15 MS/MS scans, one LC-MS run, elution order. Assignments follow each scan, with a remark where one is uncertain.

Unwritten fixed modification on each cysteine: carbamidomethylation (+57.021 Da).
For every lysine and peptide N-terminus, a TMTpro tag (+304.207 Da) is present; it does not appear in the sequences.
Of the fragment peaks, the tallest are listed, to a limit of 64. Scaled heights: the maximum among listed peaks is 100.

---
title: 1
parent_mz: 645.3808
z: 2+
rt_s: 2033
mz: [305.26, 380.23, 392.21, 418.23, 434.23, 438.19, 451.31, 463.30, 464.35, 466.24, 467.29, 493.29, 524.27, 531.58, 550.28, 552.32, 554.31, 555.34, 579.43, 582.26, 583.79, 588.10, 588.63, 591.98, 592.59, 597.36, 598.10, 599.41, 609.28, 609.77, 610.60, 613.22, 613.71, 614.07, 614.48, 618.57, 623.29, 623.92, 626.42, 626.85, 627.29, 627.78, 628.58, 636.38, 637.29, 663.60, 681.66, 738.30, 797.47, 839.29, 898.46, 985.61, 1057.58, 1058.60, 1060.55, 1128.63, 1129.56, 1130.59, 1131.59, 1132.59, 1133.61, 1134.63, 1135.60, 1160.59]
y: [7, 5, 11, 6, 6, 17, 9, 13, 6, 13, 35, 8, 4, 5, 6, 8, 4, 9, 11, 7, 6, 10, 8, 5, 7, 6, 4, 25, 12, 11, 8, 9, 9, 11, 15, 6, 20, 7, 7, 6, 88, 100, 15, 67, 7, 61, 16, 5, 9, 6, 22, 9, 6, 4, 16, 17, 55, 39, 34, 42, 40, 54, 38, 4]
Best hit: STGSTTK 90%
Taxon: Streptomyces formicae
Identified fragments:
b1	392.21
y1-17	434.23
y1	451.31
b2	493.29
b3	550.28
y2	552.32
p-18^2	636.38
b5	738.30
y5	797.47
b6	839.29
y6	898.46

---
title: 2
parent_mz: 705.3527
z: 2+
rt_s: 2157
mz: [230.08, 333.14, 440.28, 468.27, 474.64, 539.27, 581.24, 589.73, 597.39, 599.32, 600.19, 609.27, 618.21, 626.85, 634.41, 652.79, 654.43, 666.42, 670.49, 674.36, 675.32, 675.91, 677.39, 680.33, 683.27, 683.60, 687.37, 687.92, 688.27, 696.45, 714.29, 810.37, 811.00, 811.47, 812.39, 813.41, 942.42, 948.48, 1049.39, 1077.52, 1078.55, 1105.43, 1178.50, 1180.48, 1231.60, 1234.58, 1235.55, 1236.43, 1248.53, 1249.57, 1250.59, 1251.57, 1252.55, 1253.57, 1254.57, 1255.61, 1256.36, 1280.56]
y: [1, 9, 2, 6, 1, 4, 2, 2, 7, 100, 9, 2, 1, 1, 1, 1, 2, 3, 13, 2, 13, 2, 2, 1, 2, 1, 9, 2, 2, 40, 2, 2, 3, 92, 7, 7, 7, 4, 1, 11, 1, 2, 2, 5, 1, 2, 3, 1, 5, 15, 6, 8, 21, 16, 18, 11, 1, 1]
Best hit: YEVDHETGR 99%
Taxon: Streptomyces formicae
Identified fragments:
y3	333.14
a1	440.28
b1	468.27
b6^2	539.27
b2	597.39
y5	599.32
y5 13C	600.19
y6	714.29
b4	811.47
b4 13C	812.39
y8	942.42
b5	948.48
b6	1077.52
b6 13C	1078.55
b7	1178.50
b8	1235.55
b8 13C	1236.43

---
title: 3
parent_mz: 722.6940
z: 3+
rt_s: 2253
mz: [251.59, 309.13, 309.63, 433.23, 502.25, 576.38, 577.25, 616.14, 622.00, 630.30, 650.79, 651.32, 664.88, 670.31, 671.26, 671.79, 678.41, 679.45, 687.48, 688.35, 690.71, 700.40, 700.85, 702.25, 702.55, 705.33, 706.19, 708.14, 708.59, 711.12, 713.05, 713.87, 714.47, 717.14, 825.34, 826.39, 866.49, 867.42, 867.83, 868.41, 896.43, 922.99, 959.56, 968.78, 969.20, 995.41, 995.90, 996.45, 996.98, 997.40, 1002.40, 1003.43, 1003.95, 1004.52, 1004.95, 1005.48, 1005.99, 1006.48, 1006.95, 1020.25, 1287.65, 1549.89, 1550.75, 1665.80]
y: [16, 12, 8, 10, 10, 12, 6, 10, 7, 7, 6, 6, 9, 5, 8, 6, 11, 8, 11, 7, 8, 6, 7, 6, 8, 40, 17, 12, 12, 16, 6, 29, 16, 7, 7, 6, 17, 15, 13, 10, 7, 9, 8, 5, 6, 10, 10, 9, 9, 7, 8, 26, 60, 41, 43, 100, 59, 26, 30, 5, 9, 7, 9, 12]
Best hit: QGSTTSPIAGTEDDRNGR 90%
Taxon: Streptomyces formicae
Identified fragments:
y4^2	251.59
y5^2	309.13
b1	433.23
y4	502.25
y12^2	650.79
b4	678.41
y6-18	714.47
b6	866.49
y17^2	867.83
y9-17	1002.40
b11-18	1287.65
b13	1549.89

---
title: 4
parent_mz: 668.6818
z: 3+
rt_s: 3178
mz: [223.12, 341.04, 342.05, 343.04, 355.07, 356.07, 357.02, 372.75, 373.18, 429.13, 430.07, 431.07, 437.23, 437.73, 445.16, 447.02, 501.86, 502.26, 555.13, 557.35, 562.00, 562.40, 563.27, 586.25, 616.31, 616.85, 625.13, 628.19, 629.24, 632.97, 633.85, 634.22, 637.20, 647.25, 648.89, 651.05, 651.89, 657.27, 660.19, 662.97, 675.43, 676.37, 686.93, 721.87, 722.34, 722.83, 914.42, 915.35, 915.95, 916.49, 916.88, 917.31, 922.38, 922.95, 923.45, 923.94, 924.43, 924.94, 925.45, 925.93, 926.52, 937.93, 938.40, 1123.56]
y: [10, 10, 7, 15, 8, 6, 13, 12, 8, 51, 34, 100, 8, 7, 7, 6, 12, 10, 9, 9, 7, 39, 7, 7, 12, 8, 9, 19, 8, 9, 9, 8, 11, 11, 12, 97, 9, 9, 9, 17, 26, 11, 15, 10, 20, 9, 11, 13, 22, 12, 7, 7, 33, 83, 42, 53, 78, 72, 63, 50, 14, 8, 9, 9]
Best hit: GAELPTEEEVAENRR 90%
Taxon: Streptomyces formicae
Identified fragments:
y3^2	223.12
y6^2	372.75
y3	445.16
y8^2 or b7^2	501.86
b3	562.40
b3 13C	563.27
y10^2	616.85
p-18^3	662.97
b4	675.43
b4 13C	676.37
y12^2	722.34
b14^2	915.95

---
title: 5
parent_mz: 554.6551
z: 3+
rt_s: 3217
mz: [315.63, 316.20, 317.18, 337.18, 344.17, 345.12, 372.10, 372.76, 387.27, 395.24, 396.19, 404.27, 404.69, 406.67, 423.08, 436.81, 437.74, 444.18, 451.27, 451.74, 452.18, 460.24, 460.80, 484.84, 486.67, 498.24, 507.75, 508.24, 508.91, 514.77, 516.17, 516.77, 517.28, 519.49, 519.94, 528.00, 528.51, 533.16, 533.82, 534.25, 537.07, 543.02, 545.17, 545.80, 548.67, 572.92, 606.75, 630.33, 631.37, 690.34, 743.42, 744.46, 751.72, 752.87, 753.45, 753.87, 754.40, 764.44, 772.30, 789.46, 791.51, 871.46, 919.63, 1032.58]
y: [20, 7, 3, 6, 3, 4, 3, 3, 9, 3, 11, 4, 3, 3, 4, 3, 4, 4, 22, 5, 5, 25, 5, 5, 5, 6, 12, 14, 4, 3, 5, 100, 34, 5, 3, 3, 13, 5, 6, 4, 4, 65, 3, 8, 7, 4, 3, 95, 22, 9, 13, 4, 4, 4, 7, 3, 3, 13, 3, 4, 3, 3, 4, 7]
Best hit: VTGQTQLPASTVR 99%
Taxon: Streptomyces formicae
Identified fragments:
y6^2	315.63
b5^2	396.19
b1	404.27
b6-18^2	451.27
b6^2	460.24
b7-18^2	507.75
b7^2	516.77
y5	533.16
y6	630.33
y6 13C	631.37
b4	690.34
y7	743.42
b5	791.51
y8	871.46
b6	919.63
b7	1032.58

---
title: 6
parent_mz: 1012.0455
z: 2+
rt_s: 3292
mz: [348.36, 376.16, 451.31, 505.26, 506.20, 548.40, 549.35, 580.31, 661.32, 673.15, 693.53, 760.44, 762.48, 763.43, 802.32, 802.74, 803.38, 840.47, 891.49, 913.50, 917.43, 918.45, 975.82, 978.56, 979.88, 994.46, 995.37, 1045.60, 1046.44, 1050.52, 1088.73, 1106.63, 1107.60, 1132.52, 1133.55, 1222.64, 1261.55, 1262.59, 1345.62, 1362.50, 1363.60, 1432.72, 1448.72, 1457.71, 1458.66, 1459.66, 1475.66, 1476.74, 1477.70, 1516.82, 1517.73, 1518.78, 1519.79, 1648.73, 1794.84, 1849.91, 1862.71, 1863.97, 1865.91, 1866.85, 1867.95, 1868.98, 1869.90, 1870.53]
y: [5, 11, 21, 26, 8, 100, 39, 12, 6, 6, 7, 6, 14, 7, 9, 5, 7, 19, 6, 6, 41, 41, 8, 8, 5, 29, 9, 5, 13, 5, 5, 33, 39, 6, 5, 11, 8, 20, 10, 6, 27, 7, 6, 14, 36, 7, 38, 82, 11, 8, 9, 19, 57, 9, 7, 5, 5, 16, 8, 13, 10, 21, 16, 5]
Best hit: AEPAEDGASETLPK 99%
Taxon: Streptomyces formicae
Identified fragments:
a1	348.36
b1	376.16
y1	451.31
b2	505.26
b2 13C	506.20
y2	548.40
y2 13C	549.35
y3	661.32
y4	762.48
y4 13C	763.43
b5	802.32
y5	891.49
b6	917.43
y6	978.56
b8	1045.60
y8-18	1088.73
y8	1106.63
b9	1132.52
b9 13C	1133.55
b10	1261.55
b11-17	1345.62
b11	1362.50
b12-18	1457.71
b12	1475.66
y12	1518.78

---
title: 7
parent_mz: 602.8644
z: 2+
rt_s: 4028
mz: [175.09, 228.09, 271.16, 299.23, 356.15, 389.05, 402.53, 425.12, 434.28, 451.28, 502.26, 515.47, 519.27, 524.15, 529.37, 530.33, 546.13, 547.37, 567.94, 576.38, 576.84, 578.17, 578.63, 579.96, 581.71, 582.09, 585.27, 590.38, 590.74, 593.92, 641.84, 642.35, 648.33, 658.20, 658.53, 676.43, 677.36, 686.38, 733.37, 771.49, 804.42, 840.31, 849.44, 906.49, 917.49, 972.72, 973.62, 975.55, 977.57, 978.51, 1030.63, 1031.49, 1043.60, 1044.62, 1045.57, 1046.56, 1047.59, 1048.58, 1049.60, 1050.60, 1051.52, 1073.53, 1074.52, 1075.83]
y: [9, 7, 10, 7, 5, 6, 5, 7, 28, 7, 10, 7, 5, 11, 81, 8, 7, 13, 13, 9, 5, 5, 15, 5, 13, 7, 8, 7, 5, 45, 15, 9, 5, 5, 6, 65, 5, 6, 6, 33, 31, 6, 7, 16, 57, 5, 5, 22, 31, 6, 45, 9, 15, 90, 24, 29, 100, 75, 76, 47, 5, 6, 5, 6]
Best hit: ELEGALIR 99%
Taxon: Streptomyces formicae
Identified fragments:
y1	175.09
y2-17	271.16
b1	434.28
a2	519.27
y5	529.37
b2	547.37
p-18^2	593.92
a3	648.33
b3	676.43
b3 13C	677.36
b4	733.37
y7	771.49
b5	804.42
b6	917.49
b7	1030.63
b7 13C	1031.49

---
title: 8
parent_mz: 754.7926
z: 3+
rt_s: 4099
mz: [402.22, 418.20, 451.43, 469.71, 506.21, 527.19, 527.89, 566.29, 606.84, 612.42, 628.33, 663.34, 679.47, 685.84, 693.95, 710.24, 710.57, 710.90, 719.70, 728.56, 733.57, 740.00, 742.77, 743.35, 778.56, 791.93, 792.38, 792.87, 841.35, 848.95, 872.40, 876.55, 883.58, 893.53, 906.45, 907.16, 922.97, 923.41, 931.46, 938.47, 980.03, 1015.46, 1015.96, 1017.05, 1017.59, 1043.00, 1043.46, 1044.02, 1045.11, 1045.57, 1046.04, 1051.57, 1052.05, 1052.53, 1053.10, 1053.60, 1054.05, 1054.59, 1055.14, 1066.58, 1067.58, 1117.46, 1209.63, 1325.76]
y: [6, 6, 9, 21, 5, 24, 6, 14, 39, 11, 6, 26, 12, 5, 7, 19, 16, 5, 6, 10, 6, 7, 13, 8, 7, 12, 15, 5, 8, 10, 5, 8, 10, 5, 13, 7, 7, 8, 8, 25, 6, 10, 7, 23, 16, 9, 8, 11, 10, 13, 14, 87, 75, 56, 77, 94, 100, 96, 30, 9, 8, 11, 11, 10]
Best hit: LTNENYGIGIKK 90%
Taxon: Streptomyces formicae
Identified fragments:
b1	418.20
y1	451.43
y6^2	612.42
y7^2	693.95
y10^2	872.40
b5	876.55
y2	883.58
b11^2	906.45
y11^2	923.41
y4	1054.05
b8	1209.63

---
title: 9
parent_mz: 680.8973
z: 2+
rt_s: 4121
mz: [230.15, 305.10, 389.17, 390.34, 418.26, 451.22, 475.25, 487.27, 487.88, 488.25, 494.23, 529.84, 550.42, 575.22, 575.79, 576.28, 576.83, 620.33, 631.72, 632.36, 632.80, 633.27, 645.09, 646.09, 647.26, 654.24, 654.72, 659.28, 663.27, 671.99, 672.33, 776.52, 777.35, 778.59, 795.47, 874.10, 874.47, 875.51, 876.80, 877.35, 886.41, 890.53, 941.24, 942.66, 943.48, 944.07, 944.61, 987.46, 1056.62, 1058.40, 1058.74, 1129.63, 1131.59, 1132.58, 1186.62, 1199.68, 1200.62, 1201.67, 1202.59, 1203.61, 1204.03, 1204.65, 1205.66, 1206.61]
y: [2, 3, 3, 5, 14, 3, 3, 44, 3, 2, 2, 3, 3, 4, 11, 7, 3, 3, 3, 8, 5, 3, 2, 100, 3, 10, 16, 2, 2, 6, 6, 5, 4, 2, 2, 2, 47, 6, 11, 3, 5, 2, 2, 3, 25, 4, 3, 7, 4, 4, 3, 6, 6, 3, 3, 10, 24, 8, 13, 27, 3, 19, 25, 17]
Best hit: LGGLNDIAAGR 99%
Taxon: Streptomyces formicae
Identified fragments:
a1	390.34
b1	418.26
b2	475.25
y5	487.27
p-18^2	671.99
b6	874.47
b6 13C	875.51
y9	886.41
y10	943.48
b7	987.46
b8	1058.74
b9	1129.63
b10	1186.62

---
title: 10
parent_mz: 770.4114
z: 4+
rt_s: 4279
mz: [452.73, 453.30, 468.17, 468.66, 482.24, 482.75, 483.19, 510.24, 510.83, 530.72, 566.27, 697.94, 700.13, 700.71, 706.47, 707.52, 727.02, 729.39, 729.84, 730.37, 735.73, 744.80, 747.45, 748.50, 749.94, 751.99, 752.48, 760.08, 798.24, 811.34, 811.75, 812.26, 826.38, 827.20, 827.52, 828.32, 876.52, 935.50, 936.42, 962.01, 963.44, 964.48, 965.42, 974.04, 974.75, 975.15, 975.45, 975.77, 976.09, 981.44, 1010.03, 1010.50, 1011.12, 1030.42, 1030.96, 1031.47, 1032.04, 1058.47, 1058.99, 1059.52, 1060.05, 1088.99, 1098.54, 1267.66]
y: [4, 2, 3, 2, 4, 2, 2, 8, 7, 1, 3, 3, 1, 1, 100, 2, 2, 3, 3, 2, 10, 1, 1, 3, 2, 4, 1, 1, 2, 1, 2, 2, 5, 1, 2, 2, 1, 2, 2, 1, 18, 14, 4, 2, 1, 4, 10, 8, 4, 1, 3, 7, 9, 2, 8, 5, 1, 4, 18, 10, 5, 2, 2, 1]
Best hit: TCPYHPPTAYEPLLDDRPLSK 99%
Taxon: Streptomyces formicae
Identified fragments:
b5^2	482.24
y6^2	510.24
b2	566.27
y16^3	706.47
y10^2	729.39
y4	748.50
b4	826.38
b4 13C	827.20
b5	963.44
b5 13C	964.48
y15^2	1010.03
y16^2	1058.99

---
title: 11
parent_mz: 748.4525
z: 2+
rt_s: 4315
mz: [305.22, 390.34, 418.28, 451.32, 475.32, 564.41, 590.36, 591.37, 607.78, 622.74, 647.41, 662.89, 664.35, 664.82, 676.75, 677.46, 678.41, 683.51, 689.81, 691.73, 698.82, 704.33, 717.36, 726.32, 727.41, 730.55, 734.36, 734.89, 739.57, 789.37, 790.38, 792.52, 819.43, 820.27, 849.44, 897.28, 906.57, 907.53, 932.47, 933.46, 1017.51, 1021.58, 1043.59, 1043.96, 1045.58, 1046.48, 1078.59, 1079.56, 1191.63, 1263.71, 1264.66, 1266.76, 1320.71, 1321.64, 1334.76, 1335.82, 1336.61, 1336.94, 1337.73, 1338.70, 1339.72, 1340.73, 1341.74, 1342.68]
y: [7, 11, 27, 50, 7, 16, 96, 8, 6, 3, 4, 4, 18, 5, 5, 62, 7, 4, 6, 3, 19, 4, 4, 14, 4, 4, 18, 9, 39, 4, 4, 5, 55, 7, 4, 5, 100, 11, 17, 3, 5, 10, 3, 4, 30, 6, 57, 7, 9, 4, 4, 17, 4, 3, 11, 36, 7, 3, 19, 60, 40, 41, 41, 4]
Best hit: IGDGGDLLK 99%
Taxon: Streptomyces formicae
Identified fragments:
a1	390.34
b1	418.28
y1	451.32
b2	475.32
y2	564.41
b3	590.36
b3 13C	591.37
b4	647.41
y3	677.46
y3 13C	678.41
b5	704.33
p-18^2	739.57
y4	792.52
b6	819.43
b6 13C	820.27
y5	849.44
y6	906.57
y6 13C	907.53
b7	932.47
b7 13C	933.46
y7	1021.58
b8	1045.58
b8 13C	1046.48
y8	1078.59
y8 13C	1079.56

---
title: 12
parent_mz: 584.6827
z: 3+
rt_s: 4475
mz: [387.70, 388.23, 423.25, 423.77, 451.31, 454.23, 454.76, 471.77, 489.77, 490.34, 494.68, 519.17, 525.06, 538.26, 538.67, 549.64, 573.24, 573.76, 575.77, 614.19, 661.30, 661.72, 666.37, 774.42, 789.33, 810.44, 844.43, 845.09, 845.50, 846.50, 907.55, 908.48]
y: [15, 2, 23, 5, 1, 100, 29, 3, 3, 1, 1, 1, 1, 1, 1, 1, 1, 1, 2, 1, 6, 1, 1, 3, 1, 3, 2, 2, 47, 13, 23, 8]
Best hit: AVADLAPPVPAAVTR 90%
Identified fragments:
b5^2	387.70
b6^2	423.25
y9^2	454.23
b7^2	471.77
y10^2	489.77
b4	661.30
b5	774.42
y8	810.44
b6	845.50
b6 13C	846.50
y9	907.55
y9 13C	908.48

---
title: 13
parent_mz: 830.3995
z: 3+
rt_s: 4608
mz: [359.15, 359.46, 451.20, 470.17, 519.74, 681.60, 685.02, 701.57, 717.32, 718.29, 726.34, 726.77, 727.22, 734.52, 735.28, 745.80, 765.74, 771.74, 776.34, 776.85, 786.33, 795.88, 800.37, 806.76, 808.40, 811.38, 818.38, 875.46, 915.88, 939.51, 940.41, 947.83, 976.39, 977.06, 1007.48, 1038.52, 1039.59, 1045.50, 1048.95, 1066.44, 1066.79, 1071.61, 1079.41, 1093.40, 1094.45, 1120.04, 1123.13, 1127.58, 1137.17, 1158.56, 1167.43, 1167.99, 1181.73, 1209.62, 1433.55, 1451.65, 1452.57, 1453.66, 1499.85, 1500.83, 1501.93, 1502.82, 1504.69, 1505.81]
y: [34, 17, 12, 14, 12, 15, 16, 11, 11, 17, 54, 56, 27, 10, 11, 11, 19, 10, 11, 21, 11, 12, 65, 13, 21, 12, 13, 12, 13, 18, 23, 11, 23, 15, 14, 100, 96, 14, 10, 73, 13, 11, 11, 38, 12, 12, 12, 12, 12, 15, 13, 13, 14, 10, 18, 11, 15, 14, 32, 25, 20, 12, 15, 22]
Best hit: GGEIDYVPGTDVDYMDVSPR 60%
Identified fragments:
y3	359.15
y13^2	726.77
b5	776.34
b6	939.51
b16-18^2	1007.48
b7	1038.52
b17^2	1066.44
y13	1451.65

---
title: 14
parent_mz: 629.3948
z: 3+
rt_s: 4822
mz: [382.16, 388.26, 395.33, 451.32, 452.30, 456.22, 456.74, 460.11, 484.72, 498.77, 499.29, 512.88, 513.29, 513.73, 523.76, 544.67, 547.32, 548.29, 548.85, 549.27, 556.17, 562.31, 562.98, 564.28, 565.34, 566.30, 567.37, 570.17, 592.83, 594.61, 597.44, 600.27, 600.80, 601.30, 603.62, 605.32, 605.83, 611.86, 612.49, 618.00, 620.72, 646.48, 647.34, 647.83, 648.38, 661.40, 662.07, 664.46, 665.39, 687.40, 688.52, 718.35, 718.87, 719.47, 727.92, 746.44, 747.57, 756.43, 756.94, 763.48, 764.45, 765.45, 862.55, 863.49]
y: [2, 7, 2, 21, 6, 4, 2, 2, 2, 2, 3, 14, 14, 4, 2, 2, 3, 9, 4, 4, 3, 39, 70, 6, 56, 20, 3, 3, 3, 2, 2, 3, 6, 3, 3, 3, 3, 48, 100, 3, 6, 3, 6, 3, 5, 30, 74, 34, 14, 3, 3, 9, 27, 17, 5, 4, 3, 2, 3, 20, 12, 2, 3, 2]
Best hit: HLGIADLVVVNK 99%
Taxon: Streptomyces formicae
Identified fragments:
y1	451.32
y1 13C	452.30
b7^2	513.29
y2-17	548.29
b8^2	562.31
y2	565.34
y2 13C	566.30
b9^2	611.86
b10^2	661.40
y3	664.46
y3 13C	665.39
b11^2	718.87
y4	763.48
y4 13C	764.45
y5	862.55

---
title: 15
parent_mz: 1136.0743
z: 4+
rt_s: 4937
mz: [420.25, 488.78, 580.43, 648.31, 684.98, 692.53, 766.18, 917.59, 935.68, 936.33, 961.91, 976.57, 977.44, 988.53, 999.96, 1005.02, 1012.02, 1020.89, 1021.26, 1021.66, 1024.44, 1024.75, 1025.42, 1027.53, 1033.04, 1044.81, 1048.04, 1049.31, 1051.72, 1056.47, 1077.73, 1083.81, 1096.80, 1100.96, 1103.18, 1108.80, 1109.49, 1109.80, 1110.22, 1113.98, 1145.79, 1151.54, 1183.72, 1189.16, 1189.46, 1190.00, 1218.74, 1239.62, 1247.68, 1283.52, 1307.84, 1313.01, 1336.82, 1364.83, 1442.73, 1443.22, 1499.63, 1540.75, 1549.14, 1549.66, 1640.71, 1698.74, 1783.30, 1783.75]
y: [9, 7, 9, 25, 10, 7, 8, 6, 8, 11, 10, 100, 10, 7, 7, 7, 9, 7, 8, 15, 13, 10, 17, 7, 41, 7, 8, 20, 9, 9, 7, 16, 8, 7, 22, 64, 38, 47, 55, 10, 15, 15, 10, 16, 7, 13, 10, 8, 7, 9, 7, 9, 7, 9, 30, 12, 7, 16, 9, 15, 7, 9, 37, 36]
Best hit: ATPDQTIVHTGDNVTGEGEGDDEQINVNLAGLPADIEK 90%
Taxon: Streptomyces formicae
Identified fragments:
y6^2	488.78
y2	580.43
b10^2	684.98
y6	976.57
y6 13C	977.44
b17^2	1021.26
b19^2	1113.98
a9	1239.62
b25^2	1442.73
b26^2	1499.63
b12	1540.75
b27^2	1549.14
b30^2	1698.74
b32^2	1783.30

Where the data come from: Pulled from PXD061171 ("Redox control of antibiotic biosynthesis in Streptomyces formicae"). Source species: Streptomyces formicae. Sample details: material: whole-cell biomass; medium: SFM agar; time: 5 days growth. The enzyme used for digestion was trypsin. Mass spectrometer: Orbitrap Eclipse. Fragmentation method: CID. Expect fragment mass errors of up to 0.5 m/z.